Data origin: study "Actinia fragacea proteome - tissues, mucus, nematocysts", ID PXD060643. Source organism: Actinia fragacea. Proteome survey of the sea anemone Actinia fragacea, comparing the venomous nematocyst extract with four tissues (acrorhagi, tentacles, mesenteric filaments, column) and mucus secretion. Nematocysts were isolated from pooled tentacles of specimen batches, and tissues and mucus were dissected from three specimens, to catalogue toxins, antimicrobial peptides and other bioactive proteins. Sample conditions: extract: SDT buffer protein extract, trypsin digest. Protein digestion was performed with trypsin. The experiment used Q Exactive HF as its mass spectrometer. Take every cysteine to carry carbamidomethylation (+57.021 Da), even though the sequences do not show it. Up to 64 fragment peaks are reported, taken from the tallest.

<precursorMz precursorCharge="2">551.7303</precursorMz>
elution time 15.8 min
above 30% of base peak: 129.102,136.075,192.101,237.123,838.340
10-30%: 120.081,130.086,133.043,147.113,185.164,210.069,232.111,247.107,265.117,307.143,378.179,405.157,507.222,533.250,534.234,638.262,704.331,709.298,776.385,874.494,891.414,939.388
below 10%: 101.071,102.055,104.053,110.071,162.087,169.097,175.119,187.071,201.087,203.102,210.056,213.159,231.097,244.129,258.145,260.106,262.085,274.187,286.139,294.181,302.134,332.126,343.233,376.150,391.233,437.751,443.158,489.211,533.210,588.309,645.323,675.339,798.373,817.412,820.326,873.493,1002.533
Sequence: YTEAMEACK - 0.99
PTMs: only the fixed ones; Molecular formula: C45H71N11O17S2; Calculated monoisotopic mass: 1101.4471 Da; Precursor error: -0.9 ppm; Backbone bonds with an ion: 8 of 8; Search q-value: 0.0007; Source protein: 14-3-3-like protein 2 (LOC116286467, A0A6P8H7Y1); Neutral mass: 1101.446 Da; Order not fixed by the main ion series: none
Labelled peaks: Imm-E (102.055), Imm-M (104.053), y1-H2O (129.102), y1-NH3 (130.086), Imm-C(cam) (133.043), Imm-Y (136.075), y1 (147.113), int EA (201.087), int TE-CO (203.102), int TE (231.097), a2 (237.123), b2-H2O (247.107), b2 (265.117), int TEA (302.134), y2 (307.143), int EAM (332.126), b3-H2O (376.150), y3 (378.179), y4-H2O (489.211), y4 (507.222), y5 (638.262), y6 (709.298), y7-H2O (820.326), y7 (838.340), y8 (939.388)